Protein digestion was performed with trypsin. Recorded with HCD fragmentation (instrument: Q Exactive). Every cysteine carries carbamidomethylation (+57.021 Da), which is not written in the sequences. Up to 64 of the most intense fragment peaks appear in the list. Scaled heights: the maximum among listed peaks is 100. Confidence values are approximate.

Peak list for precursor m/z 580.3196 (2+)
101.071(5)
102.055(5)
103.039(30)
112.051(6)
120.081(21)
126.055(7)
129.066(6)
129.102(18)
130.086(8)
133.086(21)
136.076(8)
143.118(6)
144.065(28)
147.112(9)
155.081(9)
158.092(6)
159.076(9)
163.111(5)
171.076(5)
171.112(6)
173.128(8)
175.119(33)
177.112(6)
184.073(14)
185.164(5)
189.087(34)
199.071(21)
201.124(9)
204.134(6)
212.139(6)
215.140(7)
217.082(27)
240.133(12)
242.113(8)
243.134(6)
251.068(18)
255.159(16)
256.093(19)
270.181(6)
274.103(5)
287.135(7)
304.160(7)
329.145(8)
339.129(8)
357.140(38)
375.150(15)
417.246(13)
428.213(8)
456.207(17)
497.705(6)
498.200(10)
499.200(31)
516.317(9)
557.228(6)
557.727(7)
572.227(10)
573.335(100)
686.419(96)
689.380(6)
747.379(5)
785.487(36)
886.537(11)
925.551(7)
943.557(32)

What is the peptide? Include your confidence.
DTGTVLGVIER [secure, 99%]

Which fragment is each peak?
E immonium: 102.055
internal LG-CO: 143.118
y_1-NH3: 158.092
internal TG: 159.076
internal LG: 171.112
internal TV-CO: 173.128
y_1: 175.119
a_2: 189.087
b_2-H2O: 199.071
internal TV: 201.124
internal IE-CO: 215.140
b_2: 217.082
internal IE: 243.134
b_3-H2O: 256.093
internal VLG: 270.181
b_3: 274.103
y_2-NH3: 287.135
y_2: 304.160
b_4-H2O: 357.140
b_4: 375.150
y_3: 417.246
b_5-H2O: 456.207
y_4: 516.317
y_5: 573.335
y_6: 686.419
y_7: 785.487
y_8: 886.537
y_9-H2O: 925.551
y_9: 943.557

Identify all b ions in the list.
b2, b3 and b4.

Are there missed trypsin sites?
No missed sites.